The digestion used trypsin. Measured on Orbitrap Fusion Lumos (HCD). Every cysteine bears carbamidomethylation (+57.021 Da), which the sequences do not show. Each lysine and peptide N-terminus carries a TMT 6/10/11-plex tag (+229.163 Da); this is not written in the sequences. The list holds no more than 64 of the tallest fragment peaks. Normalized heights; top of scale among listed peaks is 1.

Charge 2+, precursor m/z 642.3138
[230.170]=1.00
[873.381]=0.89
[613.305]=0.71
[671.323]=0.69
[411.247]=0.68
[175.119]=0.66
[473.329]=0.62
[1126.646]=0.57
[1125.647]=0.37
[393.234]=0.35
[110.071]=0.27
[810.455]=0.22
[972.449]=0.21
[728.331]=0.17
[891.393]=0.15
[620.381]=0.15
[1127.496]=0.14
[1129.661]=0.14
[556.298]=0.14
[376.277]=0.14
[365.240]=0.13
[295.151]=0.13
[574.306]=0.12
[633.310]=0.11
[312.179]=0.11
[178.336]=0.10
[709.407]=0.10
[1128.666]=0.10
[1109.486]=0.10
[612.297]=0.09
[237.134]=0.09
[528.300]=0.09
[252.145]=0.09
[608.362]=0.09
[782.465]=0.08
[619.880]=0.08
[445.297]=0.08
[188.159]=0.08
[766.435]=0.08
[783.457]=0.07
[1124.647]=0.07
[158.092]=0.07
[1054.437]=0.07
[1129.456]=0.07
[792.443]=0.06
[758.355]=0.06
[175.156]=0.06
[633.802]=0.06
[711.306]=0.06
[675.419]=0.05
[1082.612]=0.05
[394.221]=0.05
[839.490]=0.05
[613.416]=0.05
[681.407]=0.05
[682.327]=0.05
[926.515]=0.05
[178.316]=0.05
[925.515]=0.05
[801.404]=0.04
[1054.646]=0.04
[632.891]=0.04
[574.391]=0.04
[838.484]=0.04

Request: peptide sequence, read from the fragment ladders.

The neutral mass of the precursor (m/z 642.3138, 2+) is 1282.613 Da.

For the y series, read from the C-terminus and start from water plus a proton (19.018):
y1 175.119: +156.101 = R
y2 312.179: +137.060 = H
y3 411.247: +99.068 = V
y5 613.305: +202.058 = a gap that may be A + M, or D + S (this step gives no order)
y6 728.331: +115.026 = a mass that would fit D
y7 891.393: +163.062 = Y
The whole peptide (MH+) lies 392.23 above the last y ion, matching Y with the terminal +229.16

The b-ion series, read from the N-terminus, with a start of 1.007 (one proton):
b1 393.234: +392.227 = Y with the terminal +229.16
b2 556.298: +163.064 = Y
b3 671.323: +115.025 = a mass that would fit D
b4 758.355: +87.032 = S
b5 873.381: +115.026 = D
b6 972.449: +99.068 = V
From the end of the b ladder to the whole peptide (MH+, less water): 293.16 = a gap that may be H + R (this step gives no order)

Combined: YY<gap 115.025>SDVHR. These steps give only the mass of each gap.

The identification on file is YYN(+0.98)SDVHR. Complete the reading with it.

115.025: N(+0.98), 115.027 by calculation
Whole peptide: calculated 1282.615 Da, measured 1282.613.

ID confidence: almost certain, 99%
Interpreted peaks:
175.119	y(1) +R
312.179	y(2) +H
411.247	y(3) +V
613.305	y(5) +SD
728.331	y(6) +N(+0.98)
891.393	y(7) +Y
393.234	b(1) +Y
556.298	b(2) +Y
671.323	b(3) +N(+0.98)
758.355	b(4) +S
873.381	b(5) +D
972.449	b(6) +V
158.092	y(1)-NH3
295.151	y(2)-NH3
394.221	y(3)-NH3
711.306	y(6)-NH3
365.240	a(1)
528.300	a(2)
633.310	precursor-H2O²⁺
633.802	precursor-NH3²⁺
237.134	int(VH)
110.071	imm. H
230.170	tag ion